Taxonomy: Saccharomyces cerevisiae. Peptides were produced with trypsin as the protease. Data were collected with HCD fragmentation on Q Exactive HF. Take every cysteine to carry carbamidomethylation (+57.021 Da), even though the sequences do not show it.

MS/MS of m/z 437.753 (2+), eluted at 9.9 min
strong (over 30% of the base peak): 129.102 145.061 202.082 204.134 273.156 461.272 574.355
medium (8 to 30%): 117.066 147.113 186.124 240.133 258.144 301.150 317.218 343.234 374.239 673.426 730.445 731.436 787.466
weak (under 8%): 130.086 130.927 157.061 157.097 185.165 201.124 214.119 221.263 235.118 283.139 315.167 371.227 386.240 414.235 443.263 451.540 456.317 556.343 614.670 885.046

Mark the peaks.
a(2) at 117.066 | y(1)-H2O at 129.102 | y(1)-NH3 at 130.086 | b(2) at 145.061 | y(1) at 147.113 | internal GV at 157.097 | y(2)-H2O at 186.124 | internal IS at 201.124 | b(3) at 202.082 | y(2) at 204.134 | internal GGV at 214.119 | internal ISG-H2O at 240.133 | internal ISG at 258.144 | a(4) at 273.156 | b(4)-H2O at 283.139 | b(4) at 301.150 | internal SGIG at 315.167 | y(3) at 317.218 | internal ISGI at 371.227 | y(4) at 374.239 | a(5) at 386.240 | b(5) at 414.235 | y(5)-H2O at 443.263 | y(5) at 461.272 | y(6)-H2O at 556.343 | y(6) at 574.355 | y(7) at 673.426 | y(8) at 730.445 | y(9) at 787.466

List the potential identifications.
SGGVISGIGK
Confidence in the match: 99%
Runners-up: n/a

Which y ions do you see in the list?
y1, y2, y3, y4, y5, y6, y7, y8 and y9.

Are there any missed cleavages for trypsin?
None present.